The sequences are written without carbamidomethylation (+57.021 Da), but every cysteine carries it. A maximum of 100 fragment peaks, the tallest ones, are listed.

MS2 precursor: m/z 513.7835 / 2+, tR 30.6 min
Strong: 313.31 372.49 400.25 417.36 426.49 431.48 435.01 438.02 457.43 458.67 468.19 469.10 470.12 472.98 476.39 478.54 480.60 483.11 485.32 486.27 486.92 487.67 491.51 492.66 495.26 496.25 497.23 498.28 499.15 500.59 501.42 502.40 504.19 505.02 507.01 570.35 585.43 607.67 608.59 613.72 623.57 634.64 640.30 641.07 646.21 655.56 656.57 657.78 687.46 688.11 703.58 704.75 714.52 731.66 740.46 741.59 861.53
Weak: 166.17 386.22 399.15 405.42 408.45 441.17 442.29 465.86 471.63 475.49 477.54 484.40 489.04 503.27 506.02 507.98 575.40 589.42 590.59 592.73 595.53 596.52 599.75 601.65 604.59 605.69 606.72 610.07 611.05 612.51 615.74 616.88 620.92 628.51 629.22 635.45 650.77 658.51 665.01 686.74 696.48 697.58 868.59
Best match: SAKGLKEFF - 0.99
Formula: C49H75N11O13; Calculated monoisotopic mass: 1025.5546 Da; Matched intensity: 20%; Bond coverage: 6 of 8; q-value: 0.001; Protein: Netrin-G2 (NTNG2, Q96CW9); Location: 239-247; Species: Homo sapiens; Residues the ladder does not order: S1-A2, G4-L5
Fragment matches:
y1 166.17
y2 313.31
b8(2+) 431.48
y7(2+) 435.01
y3 442.29
precursor-H2O(2+) 505.02
y4 570.35
b6 585.43
b7 714.52
y6 740.46
y6+i 741.59
b8 861.53
y7 868.59

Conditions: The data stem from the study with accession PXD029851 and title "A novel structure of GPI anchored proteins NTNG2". Material from Homo sapiens was analysed. Experimental condition: strain: Expi293F; material: purified protein from PI-PLC-released cell supernatant; genotype: transient expression of HA-NTNG2; extract: HA affinity purification, in-gel chymotrypsin digest. Cleavage enzyme: chymotrypsin. Spectra were acquired on LTQ Orbitrap Velos. Fragment tolerance: 0.5 m/z.